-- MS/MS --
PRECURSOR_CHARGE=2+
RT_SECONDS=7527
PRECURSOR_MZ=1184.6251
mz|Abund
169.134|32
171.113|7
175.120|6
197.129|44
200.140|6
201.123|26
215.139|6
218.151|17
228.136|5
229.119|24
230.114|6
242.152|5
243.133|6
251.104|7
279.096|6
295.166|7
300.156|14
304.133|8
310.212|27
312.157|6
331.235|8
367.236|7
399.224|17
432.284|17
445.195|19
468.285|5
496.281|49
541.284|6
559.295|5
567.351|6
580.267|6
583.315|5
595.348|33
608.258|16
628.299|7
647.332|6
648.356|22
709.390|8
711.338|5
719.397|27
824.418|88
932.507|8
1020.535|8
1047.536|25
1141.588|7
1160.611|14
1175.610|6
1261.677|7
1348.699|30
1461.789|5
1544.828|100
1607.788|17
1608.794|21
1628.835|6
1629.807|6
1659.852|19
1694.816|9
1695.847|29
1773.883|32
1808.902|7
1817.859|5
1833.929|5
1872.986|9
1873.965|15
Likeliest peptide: PVIGEVNDPVSTIDNVASETLAK
ID confidence: firm, 99%
Other possibilities: n/a
Precursor mass error: +7.9 ppm
Intensity explained: 73%
Bonds covered: 17 of 22
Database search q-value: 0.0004
Identified fragments: a2 169.134; internal IG 171.113; b2 197.129; y2-H2O 200.140; y2-NH3 201.123; internal TI 215.139; y2 218.151; internal EV 229.119; internal IGE 300.156; b3 310.212; internal DPV 312.157; y3 331.235; b4 367.236; internal VIGE 399.224; y4 432.284; a5 468.285; b5 496.281; a6 567.351; b6 595.348; y6 648.356; b7 709.390; y7 719.397; b8 824.418; y9 932.507; b10 1020.535; y10 1047.536; y11 1160.611; prec-H2O^2+ 1175.610; y12 1261.677; y13 1348.699; y15 1544.828; y16 1659.852; y17 1773.883

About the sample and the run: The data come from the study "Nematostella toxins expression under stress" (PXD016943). Organism: Nematostella vectensis. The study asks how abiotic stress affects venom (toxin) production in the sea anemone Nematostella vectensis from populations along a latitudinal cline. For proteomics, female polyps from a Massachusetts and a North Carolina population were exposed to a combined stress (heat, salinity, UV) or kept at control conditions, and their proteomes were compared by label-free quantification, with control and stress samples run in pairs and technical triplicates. Conditions of this sample: material: whole polyps (3 females pooled); strain: North Carolina population; treatment: control (20 °C, normal conditions). The sample was digested using trypsin. Run on Q Exactive, fragmented with HCD.